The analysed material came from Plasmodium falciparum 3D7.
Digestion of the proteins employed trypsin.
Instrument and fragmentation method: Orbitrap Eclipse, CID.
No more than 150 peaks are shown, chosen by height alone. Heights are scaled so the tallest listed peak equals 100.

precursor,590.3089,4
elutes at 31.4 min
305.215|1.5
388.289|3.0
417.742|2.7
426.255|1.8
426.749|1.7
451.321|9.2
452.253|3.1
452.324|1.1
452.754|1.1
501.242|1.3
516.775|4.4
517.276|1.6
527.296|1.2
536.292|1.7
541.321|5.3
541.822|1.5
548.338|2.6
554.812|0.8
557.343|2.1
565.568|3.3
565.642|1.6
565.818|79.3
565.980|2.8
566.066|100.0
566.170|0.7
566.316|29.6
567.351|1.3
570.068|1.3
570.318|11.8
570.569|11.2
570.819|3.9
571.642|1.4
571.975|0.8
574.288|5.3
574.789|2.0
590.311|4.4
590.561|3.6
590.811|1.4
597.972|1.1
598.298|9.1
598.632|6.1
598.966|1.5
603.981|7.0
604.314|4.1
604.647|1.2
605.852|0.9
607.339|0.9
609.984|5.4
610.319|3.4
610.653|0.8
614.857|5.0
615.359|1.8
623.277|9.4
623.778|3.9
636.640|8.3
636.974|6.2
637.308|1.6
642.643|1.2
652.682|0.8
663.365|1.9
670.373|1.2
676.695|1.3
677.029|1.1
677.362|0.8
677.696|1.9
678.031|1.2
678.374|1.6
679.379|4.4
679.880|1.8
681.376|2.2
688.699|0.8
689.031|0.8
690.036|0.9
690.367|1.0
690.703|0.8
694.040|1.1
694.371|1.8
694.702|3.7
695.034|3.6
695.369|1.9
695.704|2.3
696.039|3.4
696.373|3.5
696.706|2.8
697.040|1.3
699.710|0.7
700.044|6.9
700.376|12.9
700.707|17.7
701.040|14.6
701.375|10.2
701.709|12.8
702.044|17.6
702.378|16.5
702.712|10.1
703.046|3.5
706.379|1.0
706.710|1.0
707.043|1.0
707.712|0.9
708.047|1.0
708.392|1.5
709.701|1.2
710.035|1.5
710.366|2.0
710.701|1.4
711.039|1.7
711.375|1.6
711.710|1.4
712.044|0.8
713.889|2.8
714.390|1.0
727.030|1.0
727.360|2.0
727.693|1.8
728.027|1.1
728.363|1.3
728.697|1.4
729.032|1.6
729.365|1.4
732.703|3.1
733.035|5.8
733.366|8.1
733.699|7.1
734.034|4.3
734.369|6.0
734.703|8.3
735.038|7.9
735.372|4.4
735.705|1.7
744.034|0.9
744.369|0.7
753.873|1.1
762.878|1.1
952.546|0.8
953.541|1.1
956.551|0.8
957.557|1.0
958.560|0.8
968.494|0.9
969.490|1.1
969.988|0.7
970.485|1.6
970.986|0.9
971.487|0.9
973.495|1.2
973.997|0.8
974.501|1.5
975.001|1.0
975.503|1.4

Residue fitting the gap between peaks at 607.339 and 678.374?
With a residue mass of 71.037, alanine (A) matches the gap of 71.035.

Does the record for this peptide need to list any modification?
Yes, it carries a TMTpro tag on the N-terminus, phosphorylation on S6, a TMTpro tag on K9 and a TMTpro tag on K12.

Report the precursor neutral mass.
(m/z − 1.00728) × 4 = 2357.206 Da.

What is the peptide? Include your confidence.
[+304.2071]-NSTARS[+79.9663]EDK[+304.2071]DDK[+304.2071]
Reliability: 0.99

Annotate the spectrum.
305.215 whole tag, 417.742 b5^2, 451.321 y1, 452.253 b6-98^2, 452.324 y1+i, 452.754 b6-98^2+i, 501.242 b6^2, 516.775 b7-98^2, 517.276 b7-98^2+i, 548.338 y2-18, 557.343 y4^2, 565.818 precursor-98^4, 566.066 precursor-98^4+i, 566.316 precursor-98^4+2i, 574.288 b8-98^2, 574.789 b8-98^2+i, 590.311 precursor^4, 590.561 precursor^4+i, 590.811 precursor^4+2i, 598.298 b10^3, 598.632 b10^3+i, 598.966 b10^3+2i, 605.852 y5-18^2, 607.339 b3, 614.857 y5^2, 615.359 y5^2+i, 623.277 b8^2, 623.778 b8^2+i, 636.640 b11^3, 636.974 b11^3+i, 637.308 b11^3+2i, 663.365 y3-18, 670.373 y6-18^2, 678.374 b4, 679.379 y6^2, 679.880 y6^2+i, 681.376 y3, 713.889 y7-98^2, 714.390 y7-98^2+i, 753.873 y7-18^2, 762.878 y7^2, 970.485 y11^2, 970.986 y11^2+i, 971.487 y11^2+2i

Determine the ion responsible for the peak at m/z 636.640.
m/z 636.640 is due to b11^3, that is, the first 11 residues (NSTARSEDKDD), charge 3+.

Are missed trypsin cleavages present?
Yes, 2; the enzyme did not cut after R5 and K9.

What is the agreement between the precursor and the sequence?
Computed m/z 590.3084, giving +0.8 ppm error.